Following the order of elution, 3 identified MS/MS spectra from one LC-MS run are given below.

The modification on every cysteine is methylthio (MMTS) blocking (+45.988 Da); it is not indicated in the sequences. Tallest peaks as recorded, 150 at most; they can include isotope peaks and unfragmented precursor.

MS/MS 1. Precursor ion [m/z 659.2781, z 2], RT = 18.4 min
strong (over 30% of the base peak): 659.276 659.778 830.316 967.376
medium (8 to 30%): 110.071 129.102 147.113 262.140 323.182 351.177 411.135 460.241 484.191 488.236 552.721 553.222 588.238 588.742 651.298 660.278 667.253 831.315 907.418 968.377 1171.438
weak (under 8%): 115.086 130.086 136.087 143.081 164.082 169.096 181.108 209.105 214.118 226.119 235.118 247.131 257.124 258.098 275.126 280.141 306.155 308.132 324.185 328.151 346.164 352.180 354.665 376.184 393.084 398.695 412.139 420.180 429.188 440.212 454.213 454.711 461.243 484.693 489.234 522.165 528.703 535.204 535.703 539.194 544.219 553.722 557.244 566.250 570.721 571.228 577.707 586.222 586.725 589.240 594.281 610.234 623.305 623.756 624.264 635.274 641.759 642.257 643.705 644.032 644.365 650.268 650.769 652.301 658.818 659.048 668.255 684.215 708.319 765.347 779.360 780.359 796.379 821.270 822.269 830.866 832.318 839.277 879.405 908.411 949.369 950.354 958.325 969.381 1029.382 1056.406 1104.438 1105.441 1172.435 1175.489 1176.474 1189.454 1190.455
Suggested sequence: AAAHHYGAQCDK
Assignment confidence: 99%
Share of listed intensity explained: 87%; Precursor neutral mass: 1316.542 Da
Marked peaks: 110.071 is imm. H, 115.086 is a2, 129.102 is y1-H2O, 130.086 is y1-NH3, 143.081 is b2, 147.113 is y1, 181.108 is AH-CO internal, 209.105 is AH internal, 214.118 is b3, 247.131 is HH-CO internal, 257.124 is GAQ internal, 262.140 is y2, 275.126 is HH internal, 280.141 is AAH internal, 323.182 is a4, 324.185 is a4 13C, 346.164 is AHH internal, 351.177 is b4, 352.180 is b4 13C, 354.665 is b7(2+), 411.135 is y3, 412.139 is y3 13C, 429.188 is HYGA internal, 454.213 is b9(2+), 454.711 is b9(2+) 13C, 460.241 is a5, 461.243 is a5 13C, 484.191 is y8(2+), 484.693 is y8(2+) 13C, 488.236 is b5, 489.234 is b5 13C, 522.165 is y4-NH3, 539.194 is y4, 552.721 is y9(2+), 553.222 is y9(2+) 13C, 553.722 is y9(2+) 13C2, 577.707 is b11-NH3(2+), 586.222 is b11(2+), 586.725 is b11(2+) 13C, 588.238 is y10(2+), 588.742 is y10(2+) 13C, 589.240 is y10(2+) 13C2, 610.234 is y5, 623.305 is a6, 623.756 is y11(2+), 650.268 is p-H2O(2+), 650.769 is p-NH3(2+), 651.298 is b6, 652.301 is b6 13C, 659.276 is p(2+), 659.778 is p(2+) 13C, 660.278 is p(2+) 13C2, 667.253 is y6, 668.255 is y6 13C, 708.319 is b7, 779.360 is b8, 780.359 is b8 13C, 830.316 is y7, 831.315 is y7 13C, 832.318 is y7 13C2, 907.418 is b9, 949.369 is y8-H2O, 950.354 is y8-NH3, 967.376 is y8, 968.377 is y8 13C, 969.381 is y8 13C2, 1056.406 is b10, 1104.438 is y9, 1105.441 is y9 13C, 1171.438 is b11, 1172.435 is b11 13C

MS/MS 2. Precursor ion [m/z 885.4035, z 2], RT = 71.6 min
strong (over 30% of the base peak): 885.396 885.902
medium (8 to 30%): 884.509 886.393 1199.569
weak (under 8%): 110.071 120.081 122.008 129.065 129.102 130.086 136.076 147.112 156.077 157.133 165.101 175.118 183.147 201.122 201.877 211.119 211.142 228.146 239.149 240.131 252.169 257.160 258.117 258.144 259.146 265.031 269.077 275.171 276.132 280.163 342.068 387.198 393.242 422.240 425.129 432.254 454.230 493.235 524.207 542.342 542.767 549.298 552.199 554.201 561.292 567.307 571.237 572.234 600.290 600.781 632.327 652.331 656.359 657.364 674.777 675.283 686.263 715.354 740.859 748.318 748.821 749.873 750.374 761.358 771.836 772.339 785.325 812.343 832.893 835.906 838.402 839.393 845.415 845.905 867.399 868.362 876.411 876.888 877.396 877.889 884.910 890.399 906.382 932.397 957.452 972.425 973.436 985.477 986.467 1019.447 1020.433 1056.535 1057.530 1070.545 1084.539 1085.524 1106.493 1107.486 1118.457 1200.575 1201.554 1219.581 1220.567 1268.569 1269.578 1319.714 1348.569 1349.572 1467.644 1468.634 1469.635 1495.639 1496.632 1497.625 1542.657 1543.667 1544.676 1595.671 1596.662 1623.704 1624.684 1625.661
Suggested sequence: ARPPTEGEFVDCFQK
Assignment confidence: 99%
Share of listed intensity explained: 72%; Precursor neutral mass: 1768.792 Da
Marked peaks: 120.081 is imm. F, 129.102 is y1-H2O, 130.086 is y1-NH3, 147.112 is y1, 211.119 is b2-NH3, 228.146 is b2, 257.160 is y2-H2O, 258.144 is y2-NH3, 259.146 is y2-NH3 13C, 265.031 is DC internal, 275.171 is y2, 276.132 is FQ internal, 422.240 is y3, 425.129 is CFQ internal, 493.235 is b9(2+), 542.767 is b10(2+), 554.201 is y4-NH3, 571.237 is y4, 600.290 is b11(2+), 652.331 is b6, 674.777 is b12(2+), 675.283 is b12(2+) 13C, 686.263 is y5, 748.318 is b13(2+), 748.821 is b13(2+) 13C, 771.836 is y13(2+), 772.339 is y13(2+) 13C, 785.325 is y6, 812.343 is b14(2+), 838.402 is b8, 876.411 is p-H2O(2+), 876.888 is p-NH3(2+), 877.396 is p-NH3(2+) 13C, 885.396 is p(2+), 885.902 is p(2+) 13C, 932.397 is y7, 985.477 is b9, 1084.539 is b10, 1118.457 is y9, 1199.569 is b11, 1200.575 is b11 13C, 1348.569 is b12, 1349.572 is b12 13C, 1467.644 is a13, 1495.639 is b13, 1496.632 is b13 13C, 1497.625 is b13 13C2, 1542.657 is y13, 1543.667 is y13 13C, 1544.676 is y13 13C2, 1623.704 is b14

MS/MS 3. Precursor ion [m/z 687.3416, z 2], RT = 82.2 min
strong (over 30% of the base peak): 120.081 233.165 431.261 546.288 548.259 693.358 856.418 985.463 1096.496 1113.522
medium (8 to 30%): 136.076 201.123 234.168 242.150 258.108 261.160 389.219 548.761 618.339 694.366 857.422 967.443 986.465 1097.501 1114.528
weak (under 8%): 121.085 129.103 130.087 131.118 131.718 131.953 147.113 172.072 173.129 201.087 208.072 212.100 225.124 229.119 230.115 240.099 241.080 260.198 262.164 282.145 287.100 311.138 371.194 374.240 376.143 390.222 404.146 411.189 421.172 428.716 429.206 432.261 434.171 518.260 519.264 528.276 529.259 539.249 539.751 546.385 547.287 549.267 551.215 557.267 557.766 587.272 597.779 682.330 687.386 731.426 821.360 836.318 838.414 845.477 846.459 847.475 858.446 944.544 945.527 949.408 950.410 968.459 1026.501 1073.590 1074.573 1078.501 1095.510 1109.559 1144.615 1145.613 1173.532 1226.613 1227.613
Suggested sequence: FLQEYFDGNLK
Assignment confidence: 99%
Share of listed intensity explained: 83%; Precursor neutral mass: 1372.669 Da
Marked peaks: 120.081 is imm. F, 121.085 is imm. F 13C, 129.103 is y1-H2O, 130.087 is y1-NH3, 136.076 is imm. Y, 147.113 is y1, 172.072 is GN internal, 230.115 is QE-CO internal, 233.165 is a2, 234.168 is a2 13C, 240.099 is QE-H2O internal, 242.150 is LQ internal, 258.108 is QE internal, 260.198 is y2, 261.160 is b2, 262.164 is b2 13C, 287.100 is DGN internal, 311.138 is YF internal, 371.194 is LQE internal, 374.240 is y3, 389.219 is b3, 390.222 is b3 13C, 421.172 is QEY internal, 428.716 is y7(2+), 431.261 is y4, 432.261 is y4 13C, 518.260 is b4, 519.264 is b4 13C, 528.276 is y5-H2O, 529.259 is y5-NH3, 546.288 is y5, 547.287 is y5 13C, 548.259 is y9-H2O(2+), 548.761 is y9-H2O(2+) 13C, 549.267 is y9-H2O(2+) 13C2, 557.267 is y9(2+), 557.766 is y9(2+) 13C, 693.358 is y6, 694.366 is y6 13C, 838.414 is y7-H2O, 856.418 is y7, 857.422 is y7 13C, 985.463 is y8, 986.465 is y8 13C, 1095.510 is y9-H2O, 1096.496 is y9-NH3, 1097.501 is y9-NH3 13C, 1113.522 is y9, 1114.528 is y9 13C, 1226.613 is y10, 1227.613 is y10 13C

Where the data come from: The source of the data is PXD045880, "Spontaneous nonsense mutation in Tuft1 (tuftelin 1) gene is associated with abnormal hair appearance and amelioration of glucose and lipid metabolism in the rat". Sample from Rattus norvegicus. Recorded for this sample: strain: BXH6 recombinant inbred; material: liver; genotype: wild type. The protease here was trypsin. Instrument = Orbitrap Exploris 480; fragmentation = HCD.